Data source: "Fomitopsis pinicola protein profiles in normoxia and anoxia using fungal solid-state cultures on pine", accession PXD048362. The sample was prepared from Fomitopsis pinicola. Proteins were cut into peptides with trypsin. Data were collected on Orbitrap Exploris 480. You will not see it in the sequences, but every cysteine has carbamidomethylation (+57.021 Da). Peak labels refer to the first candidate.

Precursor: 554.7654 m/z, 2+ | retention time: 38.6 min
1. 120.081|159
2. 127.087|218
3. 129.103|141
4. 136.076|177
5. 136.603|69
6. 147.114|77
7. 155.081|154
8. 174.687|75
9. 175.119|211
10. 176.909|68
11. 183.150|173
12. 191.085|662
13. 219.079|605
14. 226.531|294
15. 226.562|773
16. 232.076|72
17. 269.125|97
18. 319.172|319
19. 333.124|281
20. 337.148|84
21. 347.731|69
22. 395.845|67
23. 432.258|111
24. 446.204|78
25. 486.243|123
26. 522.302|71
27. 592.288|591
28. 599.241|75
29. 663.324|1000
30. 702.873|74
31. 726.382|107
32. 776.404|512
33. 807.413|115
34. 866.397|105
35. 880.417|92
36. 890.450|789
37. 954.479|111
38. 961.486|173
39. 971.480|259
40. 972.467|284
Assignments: y(1) +R (175.119) | y(3) +GS (319.172) | y(4) +I (432.258) | y(5) +C (592.288) | y(6) +A (663.324) | y(7) +L (776.404) | y(8) +N (890.450) | y(9) +A (961.486) | b(2) +M(ox)A (219.079) | b(3) +N (333.124) | b(4) +L (446.204) | b(2)-CH4SO (155.081) | b(3)-CH4SO (269.125) | a(2) (191.085) | internal AC (232.076)
Peptide call: M(ox)ANLACIGSR
Assignment confidence: firm, 99%
PTMs: oxidation on M1
Chemical formula: C43H77N15O15S2
Monoisotopic mass: 1107.5165 Da
Share of listed intensity explained: 59%
Cleavages seen: 8 of 9
Neutral mass: 1107.516 Da
Order not shown by the fragments: G8-S9